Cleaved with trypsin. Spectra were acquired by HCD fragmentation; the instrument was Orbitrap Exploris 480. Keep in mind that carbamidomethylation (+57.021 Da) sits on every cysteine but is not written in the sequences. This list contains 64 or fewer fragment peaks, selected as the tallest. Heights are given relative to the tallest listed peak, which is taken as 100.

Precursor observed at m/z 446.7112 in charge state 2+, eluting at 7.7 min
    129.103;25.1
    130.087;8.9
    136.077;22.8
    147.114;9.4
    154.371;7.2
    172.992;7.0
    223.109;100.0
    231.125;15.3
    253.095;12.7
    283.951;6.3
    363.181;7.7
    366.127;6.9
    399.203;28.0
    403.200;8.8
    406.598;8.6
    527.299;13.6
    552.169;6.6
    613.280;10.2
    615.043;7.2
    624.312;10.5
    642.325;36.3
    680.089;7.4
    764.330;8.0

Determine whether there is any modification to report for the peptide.
No.

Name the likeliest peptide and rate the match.
SYDKHDK (99%)

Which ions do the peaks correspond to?
y1-H2O 129.103, y1-NH3 130.087, imm. Y 136.077, y1 147.114, a2 223.109, int HD 253.095, y3 399.203, y6(2+) 403.200, y4 527.299, b5-H2O 613.280, y5-H2O 624.312, y5 642.325

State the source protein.
E3 ubiquitin-protein ligase (LOC113498820, A0A7E5W2M6), residues 75 to 81.